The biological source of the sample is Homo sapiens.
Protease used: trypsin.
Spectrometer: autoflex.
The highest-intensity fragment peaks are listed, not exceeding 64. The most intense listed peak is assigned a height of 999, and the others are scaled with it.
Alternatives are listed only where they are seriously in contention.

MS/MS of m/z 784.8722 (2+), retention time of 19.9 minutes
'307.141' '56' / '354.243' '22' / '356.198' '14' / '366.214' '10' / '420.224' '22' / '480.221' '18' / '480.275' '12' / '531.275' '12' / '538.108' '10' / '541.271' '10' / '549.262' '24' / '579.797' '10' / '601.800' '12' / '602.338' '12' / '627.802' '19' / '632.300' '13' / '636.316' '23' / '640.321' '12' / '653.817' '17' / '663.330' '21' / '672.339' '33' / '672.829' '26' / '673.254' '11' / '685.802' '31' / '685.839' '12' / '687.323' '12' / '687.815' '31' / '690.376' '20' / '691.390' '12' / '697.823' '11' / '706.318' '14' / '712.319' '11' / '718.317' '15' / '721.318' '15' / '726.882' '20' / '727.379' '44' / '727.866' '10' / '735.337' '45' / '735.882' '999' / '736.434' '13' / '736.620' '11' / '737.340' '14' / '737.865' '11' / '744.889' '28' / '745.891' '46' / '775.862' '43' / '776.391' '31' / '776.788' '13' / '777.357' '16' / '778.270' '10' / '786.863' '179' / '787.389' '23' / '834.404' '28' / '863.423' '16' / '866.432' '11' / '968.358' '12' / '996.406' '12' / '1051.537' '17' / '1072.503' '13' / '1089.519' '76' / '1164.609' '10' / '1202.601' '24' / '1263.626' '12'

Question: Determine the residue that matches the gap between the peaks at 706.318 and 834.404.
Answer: Spacing 128.086 -> lysine (K), residue mass 128.095.

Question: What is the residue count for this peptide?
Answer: Its length is 13 residues.

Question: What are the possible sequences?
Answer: KAS(ph)LPEKGEEIC(cam)K (confidence 0.99)

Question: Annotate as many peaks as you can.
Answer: 307.141 (y2+) | 420.224 (y3+) | 480.221 (b4+) | 549.262 (y4+) | 601.800 (y10++) | 636.316 (y11-H3PO4++) | 706.318 (b6+) | 712.319 (y12-NH3++) | 718.317 (y6-NH3+) | 735.337 (y6+) | 735.882 (precursor-H3PO4++) | 736.434 (b7-H3PO4+) | 775.862 (precursor-H2O++) | 834.404 (b7+) | 863.423 (y7+) | 1051.537 (b10-H3PO4+) | 1072.503 (y9-NH3+) | 1089.519 (y9+) | 1164.609 (b11-H3PO4+) | 1202.601 (y10+)

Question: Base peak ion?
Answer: The m/z 735.882 peak is precursor-H3PO4++, meaning the whole peptide after loss of phosphoric acid.

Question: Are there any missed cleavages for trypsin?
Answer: 2 altogether: after K1 and K7.

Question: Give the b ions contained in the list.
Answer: b4, b6 and b7.